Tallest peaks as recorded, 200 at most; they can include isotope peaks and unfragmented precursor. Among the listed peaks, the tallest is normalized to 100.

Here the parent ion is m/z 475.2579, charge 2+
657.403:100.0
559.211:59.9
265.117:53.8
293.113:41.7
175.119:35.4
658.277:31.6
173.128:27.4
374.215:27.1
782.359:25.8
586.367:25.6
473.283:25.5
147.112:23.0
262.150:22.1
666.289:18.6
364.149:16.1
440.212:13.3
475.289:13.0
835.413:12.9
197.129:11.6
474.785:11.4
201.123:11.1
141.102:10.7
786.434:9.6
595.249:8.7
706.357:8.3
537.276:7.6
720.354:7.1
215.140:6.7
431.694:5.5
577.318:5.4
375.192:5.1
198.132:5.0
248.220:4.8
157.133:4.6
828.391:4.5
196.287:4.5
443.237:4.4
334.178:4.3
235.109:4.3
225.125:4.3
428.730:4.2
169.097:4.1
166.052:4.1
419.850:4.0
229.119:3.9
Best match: YEALVAQR
Estimated confidence: 0.99
Mods: none | Theoretical neutral mass: 948.5029 Da | Mass error: -1.7 ppm | Bonds covered: 5 of 7 | Protein match: Cohesin subunit scc-3 (scc-3, Q19555) | Taxon: Caenorhabditis elegans | Order taken from the database: Y1-E2, A6-Q7
Assignments: 175.119 = y(1); 265.117 = a(2); 293.113 = b(2); 364.149 = b(3); 374.215 = y(3); 473.283 = y(4); 586.367 = y(5); 657.403 = y(6)

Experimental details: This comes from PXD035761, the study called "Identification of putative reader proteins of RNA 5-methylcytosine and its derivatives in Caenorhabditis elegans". In terms of species, the sample is from Caenorhabditis elegans. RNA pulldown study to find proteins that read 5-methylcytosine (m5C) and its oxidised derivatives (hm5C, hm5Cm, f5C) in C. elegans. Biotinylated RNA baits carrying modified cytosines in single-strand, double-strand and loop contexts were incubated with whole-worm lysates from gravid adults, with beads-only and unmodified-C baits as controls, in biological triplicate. Sample conditions: material: whole worm lysate, RNA bait pulldown; time: gravid adult; medium: NGM plates with E. coli HB101. Digested with trypsin. The peptides were measured on Q Exactive. The peak lists were processed by MaxQuant, which moves fragments of known charge to their 1+ m/z.